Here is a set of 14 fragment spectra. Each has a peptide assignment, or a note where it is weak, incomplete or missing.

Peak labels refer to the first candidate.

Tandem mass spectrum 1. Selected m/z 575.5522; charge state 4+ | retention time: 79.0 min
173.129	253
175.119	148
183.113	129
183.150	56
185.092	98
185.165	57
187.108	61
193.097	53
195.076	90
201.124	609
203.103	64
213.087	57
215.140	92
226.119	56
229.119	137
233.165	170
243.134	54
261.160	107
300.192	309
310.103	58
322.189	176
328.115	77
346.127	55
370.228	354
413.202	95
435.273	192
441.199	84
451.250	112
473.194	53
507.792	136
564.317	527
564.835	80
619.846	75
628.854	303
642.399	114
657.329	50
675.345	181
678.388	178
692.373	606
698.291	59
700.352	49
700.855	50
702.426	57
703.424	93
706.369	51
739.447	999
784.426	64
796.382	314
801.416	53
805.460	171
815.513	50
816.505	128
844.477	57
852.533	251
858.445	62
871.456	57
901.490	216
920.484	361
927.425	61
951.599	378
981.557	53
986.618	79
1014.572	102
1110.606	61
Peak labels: 901.490: y8+, 451.250: y8++, 1014.572: y9+, 507.792: y9++, 628.854: y11++, 678.388: y12++, 229.119: b2+, 675.345: b18+++, 619.846: y11-H2O++, 201.124: a2+
Peptide matches:
  EVLDKN(-nh3)DM(ox)VELLGPRPFAEK - 35%

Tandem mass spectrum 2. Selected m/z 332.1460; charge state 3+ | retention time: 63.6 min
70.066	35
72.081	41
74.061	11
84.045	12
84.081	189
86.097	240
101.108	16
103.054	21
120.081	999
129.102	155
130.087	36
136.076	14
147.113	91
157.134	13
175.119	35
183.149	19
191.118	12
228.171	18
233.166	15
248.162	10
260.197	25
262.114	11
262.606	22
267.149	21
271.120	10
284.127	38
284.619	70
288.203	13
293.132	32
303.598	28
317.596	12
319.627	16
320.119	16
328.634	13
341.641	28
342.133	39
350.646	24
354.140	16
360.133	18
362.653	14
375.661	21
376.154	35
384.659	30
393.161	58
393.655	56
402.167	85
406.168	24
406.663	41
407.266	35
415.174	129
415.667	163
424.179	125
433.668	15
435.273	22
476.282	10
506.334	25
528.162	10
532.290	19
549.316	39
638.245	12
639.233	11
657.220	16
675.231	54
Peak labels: 147.113: y1+, 74.061: y1++, 248.162: y2+, 293.132: y5++, 350.646: y6++, 424.179: y7++, 129.102: y1-H2O+, 130.087: y1-NH3+, 284.127: y5-H2O++, 284.619: y5-NH3++, 341.641: y6-H2O++, 342.133: y6-NH3++, 415.174: y7-H2O++, 415.667: y7-NH3++, 267.149: a2+, 84.081: immonium K-NH3, 86.097: immonium L/I, 101.108: immonium K, 120.081: immonium F
Peptide matches:
  FFDGELTK with a calcium ion in place of two protons (+37.947 Da) (unlocalised) - 90%
Source protein: Glucosamine-6-phosphate deaminase 1 (GNPDA1, P46926)

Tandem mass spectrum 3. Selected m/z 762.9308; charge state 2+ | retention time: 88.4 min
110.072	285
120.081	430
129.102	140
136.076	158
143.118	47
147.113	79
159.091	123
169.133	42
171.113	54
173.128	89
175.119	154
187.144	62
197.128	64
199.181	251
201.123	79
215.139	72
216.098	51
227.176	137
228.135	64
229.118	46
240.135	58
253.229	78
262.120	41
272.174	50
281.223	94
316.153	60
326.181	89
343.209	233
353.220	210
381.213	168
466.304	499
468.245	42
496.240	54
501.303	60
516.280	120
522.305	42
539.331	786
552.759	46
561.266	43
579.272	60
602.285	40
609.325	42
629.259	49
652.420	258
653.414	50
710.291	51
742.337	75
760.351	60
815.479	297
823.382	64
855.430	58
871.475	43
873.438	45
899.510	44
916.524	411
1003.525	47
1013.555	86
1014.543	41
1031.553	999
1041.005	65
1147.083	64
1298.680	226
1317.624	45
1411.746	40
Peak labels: 175.119: y1+, 343.209: y3+, 539.331: y5+, 652.420: y6+, 815.479: y7+, 916.524: y8+, 1031.553: y9+, 516.280: y9++, 1298.680: y12+, 227.176: b2+, 609.325: b6+, 873.438: b8+, 326.181: y3-NH3+, 522.305: y5-NH3+, 855.430: b8-H2O+, 199.181: a2+, 143.118: int AV-CO, 169.133: int PV-CO, 171.113: int AV, 197.128: int PV, 316.153: int VDT, 381.213: int LD(-h2o)AV, 136.076: immonium Y
Peptide matches:
  LLD(-h2o)AVDTYIPVPAR - 85%
Bonds covered: 8 of 13
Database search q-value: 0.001
Source protein: Elongation factor Tu, mitochondrial (TUFM, P49411)

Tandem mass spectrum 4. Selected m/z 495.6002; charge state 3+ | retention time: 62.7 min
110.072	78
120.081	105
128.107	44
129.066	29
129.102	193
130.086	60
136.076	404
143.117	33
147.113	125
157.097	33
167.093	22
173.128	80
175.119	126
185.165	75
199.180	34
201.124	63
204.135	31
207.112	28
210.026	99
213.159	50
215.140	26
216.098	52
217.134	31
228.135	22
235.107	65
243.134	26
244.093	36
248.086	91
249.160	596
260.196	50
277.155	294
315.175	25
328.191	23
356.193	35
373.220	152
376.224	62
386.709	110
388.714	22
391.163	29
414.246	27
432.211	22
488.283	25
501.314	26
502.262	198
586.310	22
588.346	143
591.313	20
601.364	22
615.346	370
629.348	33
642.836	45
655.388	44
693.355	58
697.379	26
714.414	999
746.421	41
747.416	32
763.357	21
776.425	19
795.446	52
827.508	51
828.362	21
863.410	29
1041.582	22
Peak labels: 147.113: y1+, 260.196: y2+, 488.283: y4+, 601.364: y5+, 795.446: y6+, 1041.582: y8+, 642.836: y10++, 693.355: y11++, 201.124: b2+, 129.102: y1-H2O+, 130.086: y1-NH3+, 173.128: a2+, 110.072: immonium H, 120.081: immonium F
Peptide matches:
  VTNEFVH(cam)INNLK - 40%

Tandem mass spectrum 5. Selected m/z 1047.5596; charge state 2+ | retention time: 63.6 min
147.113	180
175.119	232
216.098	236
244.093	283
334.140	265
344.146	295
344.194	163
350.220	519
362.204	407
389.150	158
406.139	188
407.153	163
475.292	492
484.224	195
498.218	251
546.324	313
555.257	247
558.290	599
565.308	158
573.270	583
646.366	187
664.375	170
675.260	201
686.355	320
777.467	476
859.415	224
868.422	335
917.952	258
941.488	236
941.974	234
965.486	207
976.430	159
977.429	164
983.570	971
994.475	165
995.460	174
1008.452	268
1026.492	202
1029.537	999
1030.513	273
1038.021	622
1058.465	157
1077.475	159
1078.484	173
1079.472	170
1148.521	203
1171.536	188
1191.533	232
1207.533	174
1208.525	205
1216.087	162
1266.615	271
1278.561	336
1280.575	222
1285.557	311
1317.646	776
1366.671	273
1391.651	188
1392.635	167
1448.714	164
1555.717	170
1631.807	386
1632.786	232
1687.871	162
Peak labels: 147.113: y1+, 1026.492: y10+, 1317.646: y12+, 1631.807: y15+, 941.488: y17++, 350.220: b3+, 664.375: b6+, 777.467: b7+, 868.422: b16++, 917.952: b17++, 646.366: b6-H2O+, 859.415: b16-H2O++, 965.486: b18-H2O++
Peptide matches:
  VIHLSNLPH(cam)SGYSDSAVLK - 50%
  VIHLSNLPHSGYSD(cam)SAVLK - 15%
The peaks do not settle the modification site.

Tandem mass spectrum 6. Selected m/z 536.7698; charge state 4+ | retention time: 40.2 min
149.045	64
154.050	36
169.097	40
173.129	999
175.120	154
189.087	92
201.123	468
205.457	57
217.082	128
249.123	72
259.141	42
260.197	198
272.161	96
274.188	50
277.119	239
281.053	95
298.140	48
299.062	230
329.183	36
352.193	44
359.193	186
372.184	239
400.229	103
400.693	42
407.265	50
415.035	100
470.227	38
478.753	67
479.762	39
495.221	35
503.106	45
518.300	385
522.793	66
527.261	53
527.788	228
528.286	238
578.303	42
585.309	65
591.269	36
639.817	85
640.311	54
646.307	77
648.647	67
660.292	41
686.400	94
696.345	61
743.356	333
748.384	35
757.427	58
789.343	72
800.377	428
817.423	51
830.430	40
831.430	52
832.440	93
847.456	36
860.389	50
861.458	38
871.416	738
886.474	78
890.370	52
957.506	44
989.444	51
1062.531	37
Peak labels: 175.120: y1+, 400.229: y3+, 686.400: y6+, 757.427: y7+, 886.474: y8+, 957.506: y9+, 527.788: y10++, 352.193: y10+++, 578.303: y11++, 648.647: y17+++, 201.123: b2+, 646.307: b5+, 789.343: b6+, 860.389: b7+, 989.444: b8+, 495.221: b8++, 173.129: a2+, 298.140: int PAE, 470.227: int PAEAT, 528.286: y10++ 13C
Peptide matches:
  SLC(cam)REE(me)AETPAEATGKPQR - 45%
  SLC(cam)R(me)EEAETPAEATGKPQR - 25%
  SLC(cam)RE(me)EAETPAEATGKPQR - 20%
The peaks do not settle the modification site.
Source protein: Protein KRI1 homolog (KRI1, Q8N9T8)

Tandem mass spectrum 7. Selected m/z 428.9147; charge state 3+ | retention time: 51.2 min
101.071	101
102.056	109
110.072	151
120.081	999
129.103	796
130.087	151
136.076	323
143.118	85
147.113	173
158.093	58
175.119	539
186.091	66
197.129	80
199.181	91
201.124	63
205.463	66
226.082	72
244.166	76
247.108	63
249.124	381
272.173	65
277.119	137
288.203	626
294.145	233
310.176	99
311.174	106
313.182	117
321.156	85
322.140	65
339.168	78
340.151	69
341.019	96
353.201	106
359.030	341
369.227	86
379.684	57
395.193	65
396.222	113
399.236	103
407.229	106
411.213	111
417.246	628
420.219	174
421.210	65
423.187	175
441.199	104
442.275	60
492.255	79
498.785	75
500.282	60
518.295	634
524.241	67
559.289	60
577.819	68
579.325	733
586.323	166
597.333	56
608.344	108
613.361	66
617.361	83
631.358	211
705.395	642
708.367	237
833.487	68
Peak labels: 147.113: y1+, 310.176: y2+, 608.344: y5+, 705.395: y6+, 353.201: y6++, 833.487: y7+, 417.246: y7++, 586.323: y10++, 339.168: b3+, 129.103: y1-H2O+, 130.087: y1-NH3+, 421.210: y3-NH3+, 577.819: y10-NH3++, 321.156: b3-H2O+, 322.140: b3-NH3+, 311.174: a3+, 396.222: int PGLQ, 559.289: int PGLQY, 101.071: immonium Q, 136.076: immonium Y
Peptide matches:
  LN(-nh3)QLKPGLQYK - 50%
  LNQ(-nh3)LKPGLQYK - 25%
The peaks do not settle the modification site.

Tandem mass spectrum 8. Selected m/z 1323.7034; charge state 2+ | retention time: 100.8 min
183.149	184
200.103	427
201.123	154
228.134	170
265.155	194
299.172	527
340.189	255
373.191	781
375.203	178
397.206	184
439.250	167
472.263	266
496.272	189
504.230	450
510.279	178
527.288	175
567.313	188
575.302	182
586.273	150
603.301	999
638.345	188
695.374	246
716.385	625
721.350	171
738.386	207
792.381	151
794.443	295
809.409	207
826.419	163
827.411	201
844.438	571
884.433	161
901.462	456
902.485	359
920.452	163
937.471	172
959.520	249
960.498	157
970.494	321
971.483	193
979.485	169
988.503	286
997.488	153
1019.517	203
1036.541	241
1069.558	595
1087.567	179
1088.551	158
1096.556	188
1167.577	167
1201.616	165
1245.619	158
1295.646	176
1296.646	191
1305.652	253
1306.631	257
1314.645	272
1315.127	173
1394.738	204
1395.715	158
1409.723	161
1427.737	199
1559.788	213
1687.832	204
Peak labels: 265.155: y2+, 902.485: y8+, 959.520: y9+, 1201.616: y11+, 373.191: b3+, 504.230: b4+, 603.301: b5+, 716.385: b6+, 844.438: b7+, 901.462: b8+, 988.503: b9+, 1087.567: b10+, 1245.619: b12+, 1559.788: b15+, 1687.832: b16+, 375.203: y3-H2O+, 586.273: b5-NH3+, 826.419: b7-H2O+, 827.411: b7-NH3+, 884.433: b8-NH3+, 970.494: b9-H2O+, 971.483: b9-NH3+, 1069.558: b10-H2O+, 1427.737: b14-H2O+, 575.302: a5+, 960.498: a9+, 200.103: int AQ, 201.123: int TV, 228.134: int QV, 299.172: int LQG, 397.206: int GPLE, 638.345: int PLEVAQ
Peptide matches:
  MLQMVLQGSVGTTVNQGPLEVAQVF - 90%
Bonds covered: 14 of 24
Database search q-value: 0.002
Source protein: Dedicator of cytokinesis protein 7 (DOCK7, Q96N67)

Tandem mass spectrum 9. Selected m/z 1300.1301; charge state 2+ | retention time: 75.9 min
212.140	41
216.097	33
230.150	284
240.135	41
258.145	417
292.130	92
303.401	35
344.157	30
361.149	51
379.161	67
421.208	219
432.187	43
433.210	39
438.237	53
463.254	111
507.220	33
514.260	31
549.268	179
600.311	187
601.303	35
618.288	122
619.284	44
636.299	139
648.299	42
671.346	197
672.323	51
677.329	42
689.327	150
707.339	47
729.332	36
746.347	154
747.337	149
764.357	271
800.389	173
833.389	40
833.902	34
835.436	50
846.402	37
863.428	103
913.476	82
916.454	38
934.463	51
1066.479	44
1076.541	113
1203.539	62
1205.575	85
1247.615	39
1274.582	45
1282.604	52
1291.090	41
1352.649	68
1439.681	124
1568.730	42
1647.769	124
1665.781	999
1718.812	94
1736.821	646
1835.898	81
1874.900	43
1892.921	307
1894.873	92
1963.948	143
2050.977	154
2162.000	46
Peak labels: 463.254: y5+, 600.311: y6+, 671.346: y7+, 800.389: y8+, 913.476: y9+, 1076.541: y10+, 1205.575: y11+, 1352.649: y12+, 1439.681: y13+, 1568.730: y14+, 1665.781: y15+, 833.389: y15++, 1736.821: y16+, 1835.898: y17+, 1892.921: y18+, 1963.948: y19+, 2050.977: y20+, 258.145: b2+, 421.208: b3+, 549.268: b4+, 636.299: b5+, 707.339: b6+, 764.357: b7+, 863.428: b8+, 934.463: b9+, 1647.769: y15-H2O+, 1718.812: y16-H2O+, 1874.900: y18-H2O+, 2162.000: y21-NH3+, 240.135: b2-H2O+, 618.288: b5-H2O+, 689.327: b6-H2O+, 746.347: b7-H2O+, 747.337: b7-NH3+, 846.402: b8-NH3+, 916.454: b9-H2O+, 230.150: a2+, 835.436: a8+, 216.097: int QS, 292.130: int YQ, 344.157: int QSAG, 361.149: int YQS-H2O, 379.161: int YQS
Peptide matches:
  (cam)-SLYQSAGVAPESFEYIEAHGTGTK - 75%

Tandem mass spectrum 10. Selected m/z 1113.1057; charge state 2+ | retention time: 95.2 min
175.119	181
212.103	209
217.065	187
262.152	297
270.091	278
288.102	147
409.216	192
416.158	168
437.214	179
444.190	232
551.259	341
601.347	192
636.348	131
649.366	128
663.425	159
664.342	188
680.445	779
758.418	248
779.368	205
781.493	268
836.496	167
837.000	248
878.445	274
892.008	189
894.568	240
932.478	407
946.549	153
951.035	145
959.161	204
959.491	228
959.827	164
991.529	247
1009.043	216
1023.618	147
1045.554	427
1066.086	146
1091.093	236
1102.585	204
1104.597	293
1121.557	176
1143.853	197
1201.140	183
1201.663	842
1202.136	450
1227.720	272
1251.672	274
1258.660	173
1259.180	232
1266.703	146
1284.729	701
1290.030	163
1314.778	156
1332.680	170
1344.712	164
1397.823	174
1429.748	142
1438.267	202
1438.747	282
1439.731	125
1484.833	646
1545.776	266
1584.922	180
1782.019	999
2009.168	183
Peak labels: 175.119: y1+, 680.445: y6+, 781.493: y7+, 894.568: y8+, 1023.618: y9+, 1227.720: y11+, 1284.729: y12+, 1397.823: y13+, 1484.833: y14+, 1782.019: y17+, 2009.168: y19+, 217.065: b2+, 444.190: b4+, 1545.776: b15+, 663.425: y6-NH3+, 1266.703: y12-H2O+, 946.549: y18-H2O++, 1104.597: parent-NH3++
Peptide matches:
  M(ox)S(-h2o)VQPTVSLGGFEITPPVVLR - 85%
Bonds covered: 11 of 20
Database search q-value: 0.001
Source protein: Nucleophosmin (NPM1, P06748)

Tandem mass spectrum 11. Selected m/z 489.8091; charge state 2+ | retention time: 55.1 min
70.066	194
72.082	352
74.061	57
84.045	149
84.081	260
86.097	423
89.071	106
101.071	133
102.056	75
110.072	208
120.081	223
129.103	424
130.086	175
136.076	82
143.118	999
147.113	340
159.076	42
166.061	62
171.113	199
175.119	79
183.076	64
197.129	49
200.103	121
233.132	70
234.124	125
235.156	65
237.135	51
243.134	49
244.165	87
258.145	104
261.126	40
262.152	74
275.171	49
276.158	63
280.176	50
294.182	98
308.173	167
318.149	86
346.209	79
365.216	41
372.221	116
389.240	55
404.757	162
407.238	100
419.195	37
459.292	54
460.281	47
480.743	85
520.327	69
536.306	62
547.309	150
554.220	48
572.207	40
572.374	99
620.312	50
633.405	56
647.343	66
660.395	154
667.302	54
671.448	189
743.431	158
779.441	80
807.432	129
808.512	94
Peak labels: 147.113: y1+, 275.171: y2+, 346.209: y3+, 459.292: y4+, 572.374: y5+, 671.448: y6+, 808.512: y7+, 404.757: y7++, 171.113: b1+, 308.173: b2+, 407.238: b3+, 520.327: b4+, 633.405: b5+, 129.103: y1-H2O+, 130.086: y1-NH3+, 258.145: y2-NH3+, 143.118: a1+, 280.176: a2+, 200.103: int AQ, 237.135: int HV, 72.082: immonium V, 84.045: immonium Q-NH3, 84.081: immonium K-NH3, 86.097: immonium L/I, 101.071: immonium Q, 110.072: immonium H
Peptide matches:
  (cam)-IHVILAQK - 90%
Bonds covered: 7 of 7
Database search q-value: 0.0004
Source protein: Mini-chromosome maintenance complex-binding protein (MCMBP, Q9BTE3)

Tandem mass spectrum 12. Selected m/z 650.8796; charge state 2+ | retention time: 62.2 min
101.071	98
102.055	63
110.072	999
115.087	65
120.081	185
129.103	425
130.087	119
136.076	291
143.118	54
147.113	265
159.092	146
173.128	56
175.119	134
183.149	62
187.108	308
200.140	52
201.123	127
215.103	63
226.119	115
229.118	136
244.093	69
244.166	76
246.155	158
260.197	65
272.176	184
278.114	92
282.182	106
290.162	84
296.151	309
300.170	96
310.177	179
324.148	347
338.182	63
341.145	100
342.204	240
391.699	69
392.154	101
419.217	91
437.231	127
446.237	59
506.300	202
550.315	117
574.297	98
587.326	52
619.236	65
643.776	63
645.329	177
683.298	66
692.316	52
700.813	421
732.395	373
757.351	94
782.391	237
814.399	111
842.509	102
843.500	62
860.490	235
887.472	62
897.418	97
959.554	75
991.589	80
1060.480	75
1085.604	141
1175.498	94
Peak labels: 147.113: y1+, 310.177: y2+, 506.300: y4+, 732.395: y6+, 860.490: y7+, 959.554: y8+, 229.118: b2+, 342.204: b3+, 991.589: b9+, 129.103: y1-H2O+, 130.087: y1-NH3+, 201.123: a2+, 102.055: immonium E, 136.076: immonium Y
Peptide matches:
  LDLVKPEPVYK - 99%
Bonds covered: 7 of 10
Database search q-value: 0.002
Source protein: Very-long-chain (3R)-3-hydroxyacyl-CoA dehydratase 3 (HACD3, Q9P035)

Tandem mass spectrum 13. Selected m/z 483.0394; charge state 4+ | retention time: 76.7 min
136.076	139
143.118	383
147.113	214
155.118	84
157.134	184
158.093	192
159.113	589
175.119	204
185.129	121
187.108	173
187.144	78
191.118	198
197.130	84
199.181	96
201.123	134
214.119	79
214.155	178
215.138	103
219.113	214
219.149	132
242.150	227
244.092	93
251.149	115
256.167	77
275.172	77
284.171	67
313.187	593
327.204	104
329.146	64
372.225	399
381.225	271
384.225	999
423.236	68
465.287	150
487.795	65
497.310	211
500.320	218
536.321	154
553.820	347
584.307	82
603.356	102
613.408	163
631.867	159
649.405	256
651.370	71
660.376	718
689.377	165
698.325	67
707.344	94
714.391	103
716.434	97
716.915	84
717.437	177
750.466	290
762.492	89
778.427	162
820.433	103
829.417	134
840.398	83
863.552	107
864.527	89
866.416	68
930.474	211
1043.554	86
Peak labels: 147.113: y1+, 275.172: y3+, 372.225: y4+, 500.320: y5+, 613.408: y6+, 750.466: y7+, 863.552: y8+, 553.820: y10++, 603.356: y11++, 631.867: y12++, 660.376: y13++, 716.915: y14++, 242.150: b2+, 313.187: b3+, 384.225: b4+, 497.310: b5+, 201.123: y2-NH3+, 487.795: y9-NH3++, 651.370: y13-H2O++, 649.405: b7-H2O+, 143.118: a1+, 214.155: a2+, 157.134: int AI-CO, 185.129: int AI, 214.119: int AAA, 244.092: int DQ, 251.149: int IH, 256.167: int AAI, 327.204: int AAAI, 329.146: int GGVD
Peptide matches:
  (cam)-LAAAILGGVDQIHIKPGAK - 75%

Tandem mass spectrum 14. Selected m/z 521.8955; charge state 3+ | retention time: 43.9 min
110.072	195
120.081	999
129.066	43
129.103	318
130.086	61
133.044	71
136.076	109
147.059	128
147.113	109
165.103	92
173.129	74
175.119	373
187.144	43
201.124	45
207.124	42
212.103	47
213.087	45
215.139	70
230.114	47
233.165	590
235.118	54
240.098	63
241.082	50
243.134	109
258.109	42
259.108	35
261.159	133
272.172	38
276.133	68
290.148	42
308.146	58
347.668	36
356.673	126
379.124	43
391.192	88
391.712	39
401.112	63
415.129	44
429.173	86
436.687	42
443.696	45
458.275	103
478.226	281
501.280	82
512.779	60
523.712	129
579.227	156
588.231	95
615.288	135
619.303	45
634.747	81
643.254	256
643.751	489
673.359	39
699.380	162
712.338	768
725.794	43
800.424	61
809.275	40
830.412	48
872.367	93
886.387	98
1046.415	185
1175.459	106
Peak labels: 175.119: y1+, 290.148: y2+, 391.192: y3+, 478.226: y4+, 615.288: y5+, 308.146: y5++, 712.338: y6+, 356.673: y6++, 886.387: y7+, 443.696: y7++, 1046.415: y8+, 523.712: y8++, 1175.459: y9+, 588.231: y9++, 725.794: y11++, 261.159: b2+, 347.668: y6-H2O++, 579.227: y9-H2O++, 643.254: y10-H2O++, 643.751: y10-NH3++, 233.165: a2+, 207.124: int PH-CO, 230.114: int QE-CO, 235.118: int PH, 240.098: int QE-H2O, 258.109: int QE, 276.133: int FQ, 110.072: immonium H, 120.081: immonium F, 133.044: immonium C(cam)
Peptide matches:
  LFQEC(cam)C(pam)PHSTDR - 90%
Bonds covered: 11 of 11
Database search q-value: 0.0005
Source protein: Heterogeneous nuclear ribonucleoprotein K (HNRNPK, P61978)

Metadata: Biological source: Homo sapiens. Conditions of this sample: material: cells; extract: anti-Flag immunoprecipitation. The digesting enzyme was trypsin. Instrument and fragmentation method: Q Exactive HF, HCD.